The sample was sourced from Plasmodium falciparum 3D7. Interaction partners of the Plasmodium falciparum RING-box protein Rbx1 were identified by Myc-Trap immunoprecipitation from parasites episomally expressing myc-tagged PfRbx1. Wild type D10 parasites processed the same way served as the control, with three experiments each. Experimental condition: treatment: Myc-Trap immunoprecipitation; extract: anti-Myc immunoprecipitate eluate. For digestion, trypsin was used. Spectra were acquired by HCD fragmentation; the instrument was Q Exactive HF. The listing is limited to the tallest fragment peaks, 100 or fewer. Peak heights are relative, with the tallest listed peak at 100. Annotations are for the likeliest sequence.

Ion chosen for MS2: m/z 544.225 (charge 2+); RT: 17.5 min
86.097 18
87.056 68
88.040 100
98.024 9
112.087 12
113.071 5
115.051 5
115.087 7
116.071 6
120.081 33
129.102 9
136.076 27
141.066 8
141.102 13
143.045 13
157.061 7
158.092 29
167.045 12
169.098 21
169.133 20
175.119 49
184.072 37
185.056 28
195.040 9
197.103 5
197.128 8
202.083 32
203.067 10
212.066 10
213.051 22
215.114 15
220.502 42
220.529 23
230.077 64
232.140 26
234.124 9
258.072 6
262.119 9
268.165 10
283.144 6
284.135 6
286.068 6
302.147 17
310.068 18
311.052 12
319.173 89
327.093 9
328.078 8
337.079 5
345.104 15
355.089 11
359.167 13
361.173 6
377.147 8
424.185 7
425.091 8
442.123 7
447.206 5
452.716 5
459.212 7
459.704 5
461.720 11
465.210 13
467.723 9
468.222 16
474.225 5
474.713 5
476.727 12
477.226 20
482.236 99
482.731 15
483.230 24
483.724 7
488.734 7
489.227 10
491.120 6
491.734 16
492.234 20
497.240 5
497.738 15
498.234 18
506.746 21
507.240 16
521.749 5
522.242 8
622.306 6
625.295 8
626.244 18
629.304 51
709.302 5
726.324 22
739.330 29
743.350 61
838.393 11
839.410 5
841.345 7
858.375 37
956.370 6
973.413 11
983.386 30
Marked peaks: a1 at 87.056; immonium D at 88.040; immonium R-NH3 at 112.087; immonium F at 120.081; immonium Y at 136.076; y1-NH3 at 158.092; y1 at 175.119; a2 at 202.083; b2-H2O at 212.066; b2-NH3 at 213.051; y2-NH3 at 215.114; b2 at 230.077; y2 at 232.140; int. NF-CO at 234.124; int. NF at 262.119; y3-NH3 at 302.147; y3 at 319.173; b3-H2O at 327.093; b3-NH3 at 328.078; b3 at 345.104; int. DNF at 377.147; b4-NH3 at 442.123; y4-NH3 at 465.210; y4 at 482.236; y5 at 629.304; y6-NH3 at 726.324; y6 at 743.350; y7-NH3 at 841.345; y7 at 858.375; y8-NH3 at 956.370
First choice: NDDNFYSGR (99%)
Mods: none
Calculated mass: 1086.4367 Da
Cleavages seen: 7 of 8
Taxon: Plasmodium falciparum
Stretches of unproven order: N1-D2